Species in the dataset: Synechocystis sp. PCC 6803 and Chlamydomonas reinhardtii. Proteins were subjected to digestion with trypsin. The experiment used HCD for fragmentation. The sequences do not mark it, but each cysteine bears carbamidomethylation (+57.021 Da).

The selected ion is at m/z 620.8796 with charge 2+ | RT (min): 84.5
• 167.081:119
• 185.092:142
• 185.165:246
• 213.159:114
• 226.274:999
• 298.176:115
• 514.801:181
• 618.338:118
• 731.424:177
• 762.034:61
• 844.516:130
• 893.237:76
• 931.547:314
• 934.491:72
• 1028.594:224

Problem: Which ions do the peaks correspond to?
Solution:
618.338  y5
731.424  y6 +I
844.516  y7 +I
931.547  y8 +S
1028.594  y9 +P
514.801  y9 2+
213.159  b2 +VL
185.165  a2
167.081  int PS-H2O
185.092  int PS
298.176  int LPS

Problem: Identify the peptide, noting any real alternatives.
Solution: VLPSIIQETLK (99%)

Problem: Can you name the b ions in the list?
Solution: b2.

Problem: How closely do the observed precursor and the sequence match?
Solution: Theoretical m/z 620.8792; mass error +0.7 ppm.

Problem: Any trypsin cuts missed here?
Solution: It has none.

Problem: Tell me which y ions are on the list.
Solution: y5, y6, y7, y8 and y9.